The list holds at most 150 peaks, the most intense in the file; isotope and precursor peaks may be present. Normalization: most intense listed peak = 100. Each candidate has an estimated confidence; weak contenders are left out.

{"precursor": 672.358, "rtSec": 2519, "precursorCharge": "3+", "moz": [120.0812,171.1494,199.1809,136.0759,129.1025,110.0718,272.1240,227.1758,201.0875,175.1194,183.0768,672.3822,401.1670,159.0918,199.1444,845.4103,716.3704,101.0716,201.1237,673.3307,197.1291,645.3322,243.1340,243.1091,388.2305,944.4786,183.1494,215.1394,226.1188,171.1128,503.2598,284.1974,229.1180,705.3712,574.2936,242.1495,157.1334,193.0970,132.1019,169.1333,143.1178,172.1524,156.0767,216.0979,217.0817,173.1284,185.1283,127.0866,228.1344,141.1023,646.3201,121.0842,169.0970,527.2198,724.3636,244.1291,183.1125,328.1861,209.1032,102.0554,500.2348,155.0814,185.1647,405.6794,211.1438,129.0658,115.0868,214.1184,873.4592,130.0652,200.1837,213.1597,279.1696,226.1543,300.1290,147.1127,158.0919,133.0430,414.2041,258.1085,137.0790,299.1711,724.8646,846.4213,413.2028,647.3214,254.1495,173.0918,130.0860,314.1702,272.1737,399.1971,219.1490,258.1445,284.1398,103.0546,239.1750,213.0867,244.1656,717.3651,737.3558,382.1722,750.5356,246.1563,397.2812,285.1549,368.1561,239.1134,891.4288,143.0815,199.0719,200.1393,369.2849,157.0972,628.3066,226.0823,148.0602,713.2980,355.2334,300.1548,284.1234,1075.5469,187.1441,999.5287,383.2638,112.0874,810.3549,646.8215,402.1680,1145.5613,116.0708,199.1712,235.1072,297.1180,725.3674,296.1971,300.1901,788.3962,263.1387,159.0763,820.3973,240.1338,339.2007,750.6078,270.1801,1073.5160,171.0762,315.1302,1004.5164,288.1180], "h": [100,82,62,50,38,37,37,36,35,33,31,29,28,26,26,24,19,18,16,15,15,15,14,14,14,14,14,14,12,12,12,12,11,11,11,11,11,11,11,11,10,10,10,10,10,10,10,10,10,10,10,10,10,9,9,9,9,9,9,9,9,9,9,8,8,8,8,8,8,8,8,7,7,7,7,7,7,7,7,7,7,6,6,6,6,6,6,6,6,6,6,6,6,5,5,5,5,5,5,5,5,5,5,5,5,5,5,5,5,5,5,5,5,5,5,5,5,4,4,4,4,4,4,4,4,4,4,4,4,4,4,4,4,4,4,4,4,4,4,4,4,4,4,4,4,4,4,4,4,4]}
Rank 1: ILVNQGVSEALADKLC[+57.0215]ER [high, 90%]
PTMs: carbamidomethylation on C16 | Chemical formula: C85H147N25O29S | Cleavages seen: 11 of 17 | Neutral mass: 2014.052 Da | Residues the ladder does not order: G6-V7, S8-E9, K14-E17
Peak labels: 175.1194: y1; 705.3712: y5; 820.3973: y6; 891.4288: y7; 1004.5164: y8; 1075.5469: y9; 646.3201: y11++; 724.3636: y13++; 788.3962: y14++; 845.4103: y15++; 227.1758: b2; 158.0919: y1-NH3; 199.1809: a2; 101.0716: Imm-Q; 102.0554: Imm-E; 112.0874: Imm-R-NH3; 133.0430: Imm-C(cam); 200.1837: a2 M+1; 646.8215: y11++ M+1; 647.3214: y11++ M+2; 724.8646: y13++ M+1; 725.3674: y13++ M+2

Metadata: Organism of origin: Macrostomum lignano. Experimental condition: strain: DV1. Proteins were digested with trypsin. Measured on Q Exactive (HCD).